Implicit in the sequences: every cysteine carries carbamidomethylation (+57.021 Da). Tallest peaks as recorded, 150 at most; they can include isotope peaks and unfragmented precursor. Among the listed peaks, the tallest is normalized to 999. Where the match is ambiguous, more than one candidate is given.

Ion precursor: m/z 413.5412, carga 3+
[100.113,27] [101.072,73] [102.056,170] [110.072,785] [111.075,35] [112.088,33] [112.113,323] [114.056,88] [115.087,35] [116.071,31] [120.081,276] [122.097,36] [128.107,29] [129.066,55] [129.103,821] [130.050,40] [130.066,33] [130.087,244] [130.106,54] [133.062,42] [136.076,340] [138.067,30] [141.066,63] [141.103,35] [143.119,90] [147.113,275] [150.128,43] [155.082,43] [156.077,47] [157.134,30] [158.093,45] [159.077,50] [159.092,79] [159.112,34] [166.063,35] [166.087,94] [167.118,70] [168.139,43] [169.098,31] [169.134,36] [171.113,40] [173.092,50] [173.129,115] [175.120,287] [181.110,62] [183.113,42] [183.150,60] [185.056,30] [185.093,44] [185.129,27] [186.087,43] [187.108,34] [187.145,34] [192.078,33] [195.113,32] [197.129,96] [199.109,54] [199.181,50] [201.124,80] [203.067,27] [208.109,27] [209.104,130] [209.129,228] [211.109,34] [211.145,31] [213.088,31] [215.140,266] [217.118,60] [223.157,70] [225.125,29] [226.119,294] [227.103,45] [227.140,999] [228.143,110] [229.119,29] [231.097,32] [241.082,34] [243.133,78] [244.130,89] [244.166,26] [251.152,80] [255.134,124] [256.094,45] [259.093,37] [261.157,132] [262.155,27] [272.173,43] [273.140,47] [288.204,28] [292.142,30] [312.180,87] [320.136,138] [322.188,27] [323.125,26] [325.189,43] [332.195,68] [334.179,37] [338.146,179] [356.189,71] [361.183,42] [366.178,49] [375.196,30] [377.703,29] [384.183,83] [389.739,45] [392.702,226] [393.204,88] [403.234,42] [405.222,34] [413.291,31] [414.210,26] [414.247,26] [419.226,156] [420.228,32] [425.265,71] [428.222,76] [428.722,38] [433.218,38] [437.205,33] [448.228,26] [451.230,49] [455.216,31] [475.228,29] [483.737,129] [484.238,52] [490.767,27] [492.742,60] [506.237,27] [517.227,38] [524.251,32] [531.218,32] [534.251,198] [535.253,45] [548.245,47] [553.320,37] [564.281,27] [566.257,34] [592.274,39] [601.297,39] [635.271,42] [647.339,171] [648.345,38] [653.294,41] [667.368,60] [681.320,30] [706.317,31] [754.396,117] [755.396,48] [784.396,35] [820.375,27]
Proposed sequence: [Delta:H(2)C(2)]-DLEAHIDSANK
Conf.: 85%
Theoretical neutral mass: 1237.5939 Da; Mass error: +6.4 ppm; Share of listed intensity explained: 47%; Backbone bonds with an ion: 9 of 10; Source protein: Myosin-9 (MYH9, P35579); Species: Homo sapiens; Neutral mass: 1237.602 Da
Annotation: 102.056 immonium E; 110.072 immonium H; 111.075 immonium H isotope; 114.056 a1+; 129.103 y1-H2O+; 130.087 y1-NH3+; 147.113 y1+; 227.140 a2+; 228.143 a2+ isotope; 244.130 y2-NH3+; 255.134 b2+; 261.157 y2+; 320.136 internal EAH-H2O; 322.188 internal AHI; 332.195 y3+; 338.146 internal EAH; 366.178 internal HID; 384.183 b3+; 392.702 y7++; 393.204 y7++ isotope; 419.226 y4+; 420.228 y4+ isotope; 428.222 y8++; 428.722 y8++ isotope; 437.205 b4-H2O+; 451.230 internal LEAH; 455.216 b4+; 483.737 y9-H2O++; 484.238 y9-H2O++ isotope; 492.742 y9++; 517.227 y5-NH3+; 534.251 y5+; 535.253 y5+ isotope; 564.281 a5+; 592.274 b5+; 647.339 y6+; 648.345 y6+ isotope; 784.396 y7+

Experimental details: The sample material stems from Homo sapiens. The study asks how oncogenic NRAS Q61 mutants are stabilised in melanoma and identifies CK1δ and the deubiquitinase USP46 as regulators. Tandem affinity purification coupled to mass spectrometry was used to find interactors of FLAG-S-tagged NRAS Q61R and USP46, compared with an empty vector control, in melanoma cells. Cleaved with trypsin. Fragment spectra were generated by HCD and measured on Q Exactive.